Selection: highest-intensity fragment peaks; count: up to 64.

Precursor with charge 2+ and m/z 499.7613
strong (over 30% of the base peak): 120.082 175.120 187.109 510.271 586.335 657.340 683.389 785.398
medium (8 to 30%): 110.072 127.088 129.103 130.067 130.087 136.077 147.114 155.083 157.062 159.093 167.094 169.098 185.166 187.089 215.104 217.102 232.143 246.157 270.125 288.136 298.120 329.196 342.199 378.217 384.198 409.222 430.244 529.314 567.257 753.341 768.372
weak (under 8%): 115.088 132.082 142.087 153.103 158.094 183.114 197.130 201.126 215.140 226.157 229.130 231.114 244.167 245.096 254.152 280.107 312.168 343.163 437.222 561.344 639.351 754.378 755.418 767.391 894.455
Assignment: EWPGVTPGR - high
Modified residues: none
Elemental formula: C45H67N13O13
Calculated monoisotopic mass: 997.4981 Da
Precursor error: +9.9 ppm
Share of listed intensity explained: 29%
Bonds covered: 7 of 8
Neutral mass: 997.508 Da
Order not shown by the fragments: E1-W2
What each peak is: 158.094: y1-NH3, 159.093: immonium W, 175.120: y1, 232.143: y2, 254.152: int. PGV, 288.136: a2, 298.120: b2-H2O, 312.168: y3-NH3, 329.196: y3, 342.199: y7²⁺, 430.244: y4, 529.314: y5, 586.335: y6, 683.389: y7
Likely co-fragmented peptide: DVQFTYAR, 2+, precursor 500.25. Ions: 215.104: b2, 246.157: y2, 343.163: b3, 409.222: y3, 510.271: y4, 657.340: y5, 785.398: y6

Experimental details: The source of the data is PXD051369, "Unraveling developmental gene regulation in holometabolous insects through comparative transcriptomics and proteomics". In terms of species, the sample is from Bombyx mori. Conditions of this sample: material: whole animal; time: egg, freshly laid (white); stage: egg. Protein cleavage by trypsin. MS instrument: Orbitrap Exploris 480 | fragmentation: HCD.